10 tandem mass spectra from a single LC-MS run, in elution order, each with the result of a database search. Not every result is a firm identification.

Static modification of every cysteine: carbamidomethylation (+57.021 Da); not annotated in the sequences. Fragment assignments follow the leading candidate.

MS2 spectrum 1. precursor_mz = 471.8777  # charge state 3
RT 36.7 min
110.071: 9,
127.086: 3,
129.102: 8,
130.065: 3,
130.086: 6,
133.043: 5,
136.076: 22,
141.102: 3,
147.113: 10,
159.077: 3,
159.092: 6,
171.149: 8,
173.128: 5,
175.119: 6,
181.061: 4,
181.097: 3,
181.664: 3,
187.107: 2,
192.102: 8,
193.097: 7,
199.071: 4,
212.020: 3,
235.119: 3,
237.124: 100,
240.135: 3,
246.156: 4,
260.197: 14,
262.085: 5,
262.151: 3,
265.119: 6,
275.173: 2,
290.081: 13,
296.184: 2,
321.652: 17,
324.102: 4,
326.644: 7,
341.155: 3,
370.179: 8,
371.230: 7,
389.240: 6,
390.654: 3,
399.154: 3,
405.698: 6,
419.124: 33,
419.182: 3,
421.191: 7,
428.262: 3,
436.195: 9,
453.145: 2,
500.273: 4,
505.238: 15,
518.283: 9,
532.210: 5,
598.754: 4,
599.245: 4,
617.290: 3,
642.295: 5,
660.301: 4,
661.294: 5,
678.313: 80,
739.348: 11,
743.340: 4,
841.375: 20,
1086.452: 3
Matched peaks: 110.071 = H immonium, 159.092 = W immonium, 175.119 = y1+, 262.151 = y2+, 321.652 = y6++, 370.179 = y7++, 399.154 = b4-H2O+, 405.698 = y8++, 505.238 = y5+, 642.295 = y6+, 739.348 = y7+
Peptide call: EDATWAPHGGESR isolated at M+1
Posterior probability: 75%
Likely interfering peptide: TYCEELK, charge 2, m/z 471.71; its peaks: 147.113 = y1+, 260.197 = y2+, 265.119 = b2+, 389.240 = y3+, 518.283 = y4+, 678.313 = y5+, 841.375 = y6+

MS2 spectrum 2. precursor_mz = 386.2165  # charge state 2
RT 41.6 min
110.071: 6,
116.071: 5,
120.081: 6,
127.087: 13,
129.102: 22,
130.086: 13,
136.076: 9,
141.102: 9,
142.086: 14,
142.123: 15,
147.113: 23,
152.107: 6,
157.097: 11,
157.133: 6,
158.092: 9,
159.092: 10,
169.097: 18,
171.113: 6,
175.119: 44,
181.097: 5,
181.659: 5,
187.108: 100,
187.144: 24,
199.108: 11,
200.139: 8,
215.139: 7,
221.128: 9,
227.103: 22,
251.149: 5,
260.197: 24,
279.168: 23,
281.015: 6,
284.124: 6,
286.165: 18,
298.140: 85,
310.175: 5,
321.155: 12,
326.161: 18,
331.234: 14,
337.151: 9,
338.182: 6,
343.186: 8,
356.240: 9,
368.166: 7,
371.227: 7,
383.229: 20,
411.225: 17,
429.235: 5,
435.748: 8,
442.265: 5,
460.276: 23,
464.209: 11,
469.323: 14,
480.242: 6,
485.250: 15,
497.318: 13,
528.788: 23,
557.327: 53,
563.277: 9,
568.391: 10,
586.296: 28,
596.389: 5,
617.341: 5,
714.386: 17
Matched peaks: 129.102 = y1-H2O+, 130.086 = y1-NH3+, 147.113 = y1+, 187.108 = a2+, 260.197 = y2+, 279.168 = y5++, 298.140 = int(PEA), 331.234 = y3+, 411.225 = int(PEAL), 442.265 = y4-H2O+, 460.276 = y4+, 557.327 = y5+
Peptide call: DVPEALK
Posterior probability: 98%
Chemical formula: C34H58N8O12; Monoisotopic mass: 770.4174 Da; From protein: CTP synthase (pyrG, P9WHK7)
Likely interfering peptide: RAGVLVVSSDR, charge 3, m/z 386.89; its peaks: 175.119 = y1+, 464.209 = y4+, 497.318 = b5+, 563.277 = y5+, 596.389 = b6+

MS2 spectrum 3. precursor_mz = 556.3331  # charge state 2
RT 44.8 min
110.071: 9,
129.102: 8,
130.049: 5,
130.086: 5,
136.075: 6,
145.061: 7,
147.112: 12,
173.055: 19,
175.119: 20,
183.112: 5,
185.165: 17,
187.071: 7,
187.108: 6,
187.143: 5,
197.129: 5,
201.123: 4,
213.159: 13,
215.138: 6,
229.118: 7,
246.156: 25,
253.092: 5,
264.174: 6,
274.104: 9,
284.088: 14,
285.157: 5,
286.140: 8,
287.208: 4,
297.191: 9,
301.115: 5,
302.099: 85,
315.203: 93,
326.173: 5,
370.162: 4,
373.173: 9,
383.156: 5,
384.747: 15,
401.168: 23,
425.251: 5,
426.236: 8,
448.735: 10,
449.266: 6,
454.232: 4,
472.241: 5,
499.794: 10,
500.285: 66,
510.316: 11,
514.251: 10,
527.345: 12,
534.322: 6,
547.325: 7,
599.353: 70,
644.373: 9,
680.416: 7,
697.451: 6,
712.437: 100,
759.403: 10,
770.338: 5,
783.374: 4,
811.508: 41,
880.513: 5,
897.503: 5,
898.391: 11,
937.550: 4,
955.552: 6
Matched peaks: 175.119 = y1+, 187.143 = a2+, 197.129 = b2-H2O+, 215.138 = b2+, 326.173 = b3-H2O+, 384.747 = y7++, 449.266 = y8++, 454.232 = b5-H2O+, 472.241 = b5+, 499.794 = y9++, 510.316 = y4-NH3+, 527.345 = y4+, 547.325 = parent-H2O++, 680.416 = y6-NH3+, 697.451 = y6+, 880.513 = y8-NH3+, 937.550 = b9+
Peptide call: LTEAGIPVRR
Posterior probability: 90%
Chemical formula: C48H86N16O14; Monoisotopic mass: 1110.6509 Da; From protein: Phenolphthiocerol/phthiocerol polyketide synthase subunit E (ppsE, P9WQE1)

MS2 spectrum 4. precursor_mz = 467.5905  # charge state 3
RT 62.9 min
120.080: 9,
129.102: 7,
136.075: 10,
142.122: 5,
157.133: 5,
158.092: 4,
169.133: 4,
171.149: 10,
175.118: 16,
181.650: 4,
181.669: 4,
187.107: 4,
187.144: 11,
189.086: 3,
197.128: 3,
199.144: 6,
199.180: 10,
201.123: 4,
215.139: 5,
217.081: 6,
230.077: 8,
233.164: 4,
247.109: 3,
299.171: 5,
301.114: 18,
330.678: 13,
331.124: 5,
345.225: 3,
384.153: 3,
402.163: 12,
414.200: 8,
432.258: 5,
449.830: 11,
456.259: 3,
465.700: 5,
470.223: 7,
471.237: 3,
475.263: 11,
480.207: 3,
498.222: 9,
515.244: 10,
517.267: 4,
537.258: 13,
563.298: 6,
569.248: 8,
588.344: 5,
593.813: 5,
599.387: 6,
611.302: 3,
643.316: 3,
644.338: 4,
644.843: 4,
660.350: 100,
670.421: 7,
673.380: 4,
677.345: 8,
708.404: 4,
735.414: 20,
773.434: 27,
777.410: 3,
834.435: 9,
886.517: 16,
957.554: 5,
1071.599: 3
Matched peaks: 158.092 = y1-NH3+, 175.118 = y1+, 187.144 = a2+, 189.086 = int(TD-CO), 197.128 = b2-H2O+, 215.139 = b2+, 217.081 = int(TD), 230.077 = int(DN), 299.171 = int(NAL), 301.114 = int(DNA), 330.678 = y5++, 331.124 = int(TDN), 402.163 = int(TDNA), 414.200 = int(DNAL), 432.258 = y3+, 498.222 = b5-NH3+, 515.244 = b5+, 563.298 = y4+, 593.813 = y10++, 611.302 = b6-NH3+, 644.338 = y11++, 644.843 = y11++ iso1, 660.350 = y5+, 773.434 = y6+, 886.517 = y7+, 957.554 = y8+, 1071.599 = y9+
Peptide call: ITDNALIPMKER
Posterior probability: 99%
Chemical formula: C60H105N17O19S; Monoisotopic mass: 1399.7493 Da; From protein: Probable succinate dehydrogenase [iron-sulfur subunit] (Succinic dehydrogenase) (Rv0247c, O53669)

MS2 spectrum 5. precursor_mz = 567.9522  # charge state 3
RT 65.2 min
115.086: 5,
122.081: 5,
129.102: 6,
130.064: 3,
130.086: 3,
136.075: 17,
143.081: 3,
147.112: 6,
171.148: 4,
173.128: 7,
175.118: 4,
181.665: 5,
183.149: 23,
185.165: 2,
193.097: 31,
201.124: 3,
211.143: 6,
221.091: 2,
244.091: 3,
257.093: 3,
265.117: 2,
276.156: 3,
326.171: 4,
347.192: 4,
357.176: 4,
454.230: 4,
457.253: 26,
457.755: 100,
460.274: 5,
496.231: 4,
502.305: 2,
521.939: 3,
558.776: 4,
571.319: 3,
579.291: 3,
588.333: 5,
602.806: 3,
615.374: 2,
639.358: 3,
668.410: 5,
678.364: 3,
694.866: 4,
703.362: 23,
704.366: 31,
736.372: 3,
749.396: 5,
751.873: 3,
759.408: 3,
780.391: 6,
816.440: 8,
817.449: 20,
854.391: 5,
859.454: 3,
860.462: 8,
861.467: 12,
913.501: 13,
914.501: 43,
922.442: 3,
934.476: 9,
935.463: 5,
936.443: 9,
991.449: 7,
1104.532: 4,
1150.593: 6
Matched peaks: 115.086 = a2+, 129.102 = y1-H2O+, 130.086 = y1-NH3+, 136.075 = Y immonium, 143.081 = b2+, 147.112 = y1+, 496.231 = y9++, 751.873 = y14++, 780.391 = y15++, 854.391 = y8+, 991.449 = y9+, 1104.532 = y10+
Peptide call: AAGDALVLHGYDEAATK
Posterior probability: 90%
Chemical formula: C74H116N20O26; Monoisotopic mass: 1700.8370 Da; From protein: Deacetylase (Rv0784, P71837)

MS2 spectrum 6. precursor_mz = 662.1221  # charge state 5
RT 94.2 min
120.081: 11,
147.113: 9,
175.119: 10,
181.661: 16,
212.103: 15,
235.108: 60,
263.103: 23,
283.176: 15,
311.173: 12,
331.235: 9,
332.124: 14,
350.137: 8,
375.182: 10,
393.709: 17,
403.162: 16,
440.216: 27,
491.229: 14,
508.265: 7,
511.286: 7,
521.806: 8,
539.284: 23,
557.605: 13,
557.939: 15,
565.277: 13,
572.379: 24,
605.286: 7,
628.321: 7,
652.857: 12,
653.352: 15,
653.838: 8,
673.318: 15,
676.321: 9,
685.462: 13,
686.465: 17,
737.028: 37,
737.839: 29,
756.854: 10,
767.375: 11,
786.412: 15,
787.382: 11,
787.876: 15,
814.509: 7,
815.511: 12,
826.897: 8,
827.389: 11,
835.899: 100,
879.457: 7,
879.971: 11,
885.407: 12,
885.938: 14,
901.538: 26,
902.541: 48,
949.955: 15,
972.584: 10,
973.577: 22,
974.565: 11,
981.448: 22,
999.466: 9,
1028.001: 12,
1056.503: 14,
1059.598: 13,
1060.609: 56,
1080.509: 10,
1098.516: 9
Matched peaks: 120.081 = F immonium, 175.119 = y1+, 212.103 = int(PGG), 311.173 = int(VPGG), 375.182 = b7-H2O++, 393.709 = y6++, 440.216 = int(PGGVE), 491.229 = b9-H2O++, 539.284 = int(PGGVEV), 557.605 = y14+++, 557.939 = y14+++ iso1, 565.277 = b5+, 673.318 = y11++, 737.028 = y20+++, 737.839 = y12++, 767.375 = b7+, 786.412 = y6+, 787.382 = y13++, 826.897 = y14-H2O++, 827.389 = y14-NH3++, 835.899 = y14++, 949.955 = y16++, 981.448 = b9-H2O+, 999.466 = b9+, 1028.001 = y18++, 1056.503 = y19++, 1080.509 = b10-H2O+, 1098.516 = b10+
Peptide call: LHEGQTTMTVPGGVEVPVETDDIDHFGNRR
Posterior probability: 90%
Chemical formula: C140H220N42O49S; Monoisotopic mass: 3305.5735 Da; From protein: DNA-directed RNA polymerase subunit beta (rpoB, P9WGY9)

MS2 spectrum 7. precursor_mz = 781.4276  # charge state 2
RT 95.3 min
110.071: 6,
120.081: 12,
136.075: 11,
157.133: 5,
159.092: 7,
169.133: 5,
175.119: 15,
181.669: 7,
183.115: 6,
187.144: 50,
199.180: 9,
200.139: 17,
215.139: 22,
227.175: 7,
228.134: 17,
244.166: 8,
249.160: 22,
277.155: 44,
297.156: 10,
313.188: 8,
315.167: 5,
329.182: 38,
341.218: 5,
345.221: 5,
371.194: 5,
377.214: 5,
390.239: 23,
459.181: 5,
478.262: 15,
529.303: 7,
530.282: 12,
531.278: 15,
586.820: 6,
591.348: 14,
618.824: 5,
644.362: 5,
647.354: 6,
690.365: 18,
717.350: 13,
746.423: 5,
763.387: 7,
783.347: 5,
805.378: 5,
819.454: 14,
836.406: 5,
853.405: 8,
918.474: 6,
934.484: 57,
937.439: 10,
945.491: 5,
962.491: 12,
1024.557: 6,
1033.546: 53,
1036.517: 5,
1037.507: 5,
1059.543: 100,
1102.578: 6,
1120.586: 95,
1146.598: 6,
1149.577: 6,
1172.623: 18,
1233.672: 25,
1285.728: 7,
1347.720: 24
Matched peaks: 175.119 = y1+, 187.144 = a2+, 200.139 = int(LN-CO), 215.139 = b2+, 228.134 = int(LN), 297.156 = int(NLS-H2O), 315.167 = int(NLS), 329.182 = b3+, 341.218 = int(LNL), 377.214 = y3+, 478.262 = y4+, 529.303 = b5+, 591.348 = y5+, 819.454 = y7+, 934.484 = y8+, 1033.546 = y9+, 1102.578 = y10-H2O+, 1120.586 = y10+, 1233.672 = y11+, 1347.720 = y12+
Peptide call: TLNLSVDEVLTTTR
Posterior probability: 99%
Chemical formula: C66H116N18O25; Monoisotopic mass: 1560.8359 Da; From protein: Possible oxidoreductase (Rv3368c, O50397)

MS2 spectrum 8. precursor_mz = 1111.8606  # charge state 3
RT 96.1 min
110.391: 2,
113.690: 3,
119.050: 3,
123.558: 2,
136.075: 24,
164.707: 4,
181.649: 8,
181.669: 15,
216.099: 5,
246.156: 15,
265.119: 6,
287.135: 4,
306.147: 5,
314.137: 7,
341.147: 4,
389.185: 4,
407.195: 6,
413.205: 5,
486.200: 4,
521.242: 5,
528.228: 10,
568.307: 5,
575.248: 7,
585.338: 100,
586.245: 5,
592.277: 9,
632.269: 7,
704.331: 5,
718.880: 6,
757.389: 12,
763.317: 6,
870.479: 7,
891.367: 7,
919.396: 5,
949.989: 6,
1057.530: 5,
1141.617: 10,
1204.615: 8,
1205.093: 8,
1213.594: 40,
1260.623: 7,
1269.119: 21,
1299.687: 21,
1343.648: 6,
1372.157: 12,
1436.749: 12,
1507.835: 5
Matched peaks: 136.075 = Y immonium, 216.099 = int(TN), 246.156 = y2+, 265.119 = int(YT), 287.135 = int(TNA), 306.147 = b3+, 314.137 = int(PSE), 389.185 = b4-H2O+, 407.195 = b4+, 413.205 = int(PSEV), 521.242 = b5+, 528.228 = int(PSEVD), 568.307 = y5-NH3+, 575.248 = b6-NH3+, 585.338 = y5+, 592.277 = b6+, 632.269 = b7-NH3+, 718.880 = y14++, 757.389 = y7+, 763.317 = b8-NH3+, 870.479 = y8+, 891.367 = b9-NH3+, 949.989 = y18++, 1141.617 = y11+, 1205.093 = y23-NH3++, 1213.594 = y23++, 1269.119 = y24-NH3++, 1299.687 = y13+, 1436.749 = y14+
Peptide call: AAYTNAGMQPSEVDYVEAHGTGTLLGDPIEAR
Posterior probability: 90%
Chemical formula: C143H221N39O51S; Monoisotopic mass: 3332.5619 Da; From protein: Phenolphthiocerol/phthiocerol polyketide synthase subunit A (ppsA, P9WQE7)

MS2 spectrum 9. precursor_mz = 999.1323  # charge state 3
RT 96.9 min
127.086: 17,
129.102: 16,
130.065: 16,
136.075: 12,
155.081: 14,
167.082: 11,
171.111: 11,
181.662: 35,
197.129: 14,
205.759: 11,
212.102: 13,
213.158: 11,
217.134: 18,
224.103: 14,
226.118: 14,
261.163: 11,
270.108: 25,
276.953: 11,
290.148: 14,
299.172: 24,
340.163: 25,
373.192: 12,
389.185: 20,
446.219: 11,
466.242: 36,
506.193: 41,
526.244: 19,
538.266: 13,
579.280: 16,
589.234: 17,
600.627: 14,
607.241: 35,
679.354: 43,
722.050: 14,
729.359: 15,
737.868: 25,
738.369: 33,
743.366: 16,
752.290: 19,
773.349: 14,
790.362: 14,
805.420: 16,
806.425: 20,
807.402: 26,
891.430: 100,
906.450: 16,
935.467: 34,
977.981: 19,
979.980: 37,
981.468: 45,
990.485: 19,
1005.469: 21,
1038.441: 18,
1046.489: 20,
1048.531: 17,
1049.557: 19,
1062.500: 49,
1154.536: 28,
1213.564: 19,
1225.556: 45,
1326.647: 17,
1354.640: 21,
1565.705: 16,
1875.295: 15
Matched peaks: 136.075 = Y immonium, 171.111 = b2+, 226.118 = int(PGA), 299.172 = b3+, 340.163 = int(PNQ), 373.192 = int(QLM), 389.185 = y7-NH3++, 446.219 = y8++, 466.242 = y4+, 526.244 = int(PGAWN), 679.354 = y6+, 743.366 = b7+, 891.430 = y8+, 906.450 = b8+, 1005.469 = y9+, 1062.500 = y10+, 1225.556 = y11+
Peptide call: VAQLMAEYPGAWNPNQYGNPDNVGAYR
Posterior probability: 90%
Chemical formula: C133H191N37O41S; Monoisotopic mass: 2994.3719 Da; From protein: S-sulfocysteine synthase (cysK2, Q79FV4)

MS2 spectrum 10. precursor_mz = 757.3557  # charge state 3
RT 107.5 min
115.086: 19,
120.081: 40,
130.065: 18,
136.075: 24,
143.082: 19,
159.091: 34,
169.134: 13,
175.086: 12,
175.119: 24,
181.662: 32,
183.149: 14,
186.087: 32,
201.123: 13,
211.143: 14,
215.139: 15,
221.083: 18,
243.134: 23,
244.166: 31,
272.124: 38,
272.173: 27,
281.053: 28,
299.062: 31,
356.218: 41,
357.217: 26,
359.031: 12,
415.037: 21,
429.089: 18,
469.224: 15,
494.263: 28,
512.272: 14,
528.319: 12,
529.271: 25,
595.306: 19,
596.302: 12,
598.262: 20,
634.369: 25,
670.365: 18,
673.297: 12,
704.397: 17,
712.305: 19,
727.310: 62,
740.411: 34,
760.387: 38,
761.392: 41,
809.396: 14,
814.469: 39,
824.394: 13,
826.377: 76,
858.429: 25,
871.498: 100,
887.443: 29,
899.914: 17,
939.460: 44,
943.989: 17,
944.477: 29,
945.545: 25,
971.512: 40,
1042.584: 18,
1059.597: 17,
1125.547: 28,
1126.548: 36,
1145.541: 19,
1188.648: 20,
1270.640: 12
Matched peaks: 120.081 = F immonium, 136.075 = Y immonium, 159.091 = W immonium, 175.119 = y1+, 186.087 = b2+, 272.124 = int(SSP), 469.224 = y3+, 598.262 = y4+, 673.297 = int(PFGQNE), 727.310 = y5+, 826.377 = y6+, 939.460 = y7+, 1125.547 = y8+, 1126.548 = y8+ iso1
Peptide call: ANISSPFGQNEWLVEEMYR
Posterior probability: 90%
Chemical formula: C101H148N26O32S; Monoisotopic mass: 2269.0474 Da; From protein: Multifunctional 2-oxoglutarate metabolism enzyme (kgd, P9WIS5)

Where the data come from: Source organism: Mycobacterium tuberculosis H37Rv. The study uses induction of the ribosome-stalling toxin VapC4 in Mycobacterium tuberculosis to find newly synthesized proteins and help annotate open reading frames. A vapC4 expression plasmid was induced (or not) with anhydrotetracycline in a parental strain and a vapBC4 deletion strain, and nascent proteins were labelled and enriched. Proteolysis: trypsin. Run on Orbitrap Eclipse.